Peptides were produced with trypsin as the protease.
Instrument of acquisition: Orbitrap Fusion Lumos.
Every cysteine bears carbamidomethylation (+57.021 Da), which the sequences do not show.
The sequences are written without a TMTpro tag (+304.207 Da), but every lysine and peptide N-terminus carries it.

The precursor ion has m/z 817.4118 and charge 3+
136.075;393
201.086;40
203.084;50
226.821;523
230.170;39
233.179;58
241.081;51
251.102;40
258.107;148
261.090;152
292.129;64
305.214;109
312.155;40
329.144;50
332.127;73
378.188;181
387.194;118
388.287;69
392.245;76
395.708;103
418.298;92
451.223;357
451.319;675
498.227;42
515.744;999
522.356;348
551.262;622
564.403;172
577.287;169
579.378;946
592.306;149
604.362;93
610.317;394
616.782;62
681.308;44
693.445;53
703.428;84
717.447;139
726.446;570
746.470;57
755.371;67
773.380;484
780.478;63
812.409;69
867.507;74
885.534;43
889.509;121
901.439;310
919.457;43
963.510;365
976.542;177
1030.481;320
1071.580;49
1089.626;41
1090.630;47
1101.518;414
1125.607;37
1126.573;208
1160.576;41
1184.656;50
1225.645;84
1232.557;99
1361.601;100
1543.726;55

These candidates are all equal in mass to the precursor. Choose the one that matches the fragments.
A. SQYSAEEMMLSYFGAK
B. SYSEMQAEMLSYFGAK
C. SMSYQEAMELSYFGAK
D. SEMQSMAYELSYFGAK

C
Counting the matched b and y ions gives 9 for A, 11 for B, 15 for C and 10 for D.

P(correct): 0.99
Fragment ions: 136.075: imm. Y; 201.086: int(EA); 203.084: int(AM); 251.102: int(SY); 258.107: int(QE); 261.090: int(ME); 292.129: int(YQ); 305.214: intact tag; 329.144: int(QEA); 332.127: int(EAM); 392.245: b(1)+; 451.319: y(1)+; 522.356: y(2)+; 579.378: y(3)+; 592.306: b(3)-H2O+; 610.317: b(3)+; 726.446: y(4)+; 755.371: b(4)-H2O+; 773.380: b(4)+; 889.509: y(5)+; 901.439: b(5)+; 976.542: y(6)+; 1030.481: b(6)+; 1089.626: y(7)+; 1090.630: y(7)+ M+1; 1101.518: b(7)+; 1232.557: b(8)+; 1361.601: b(9)+
Another precursor seems to contribute: LLGEMDYVTGNSSSELK [z=3] - 564.403: y(2)+; 693.445: y(3)+; 717.447: b(4)+; 780.478: y(4)+; 867.507: y(5)+; 963.510: b(6)+; 1125.607: y(8)+; 1126.573: b(7)+; 1225.645: b(8)+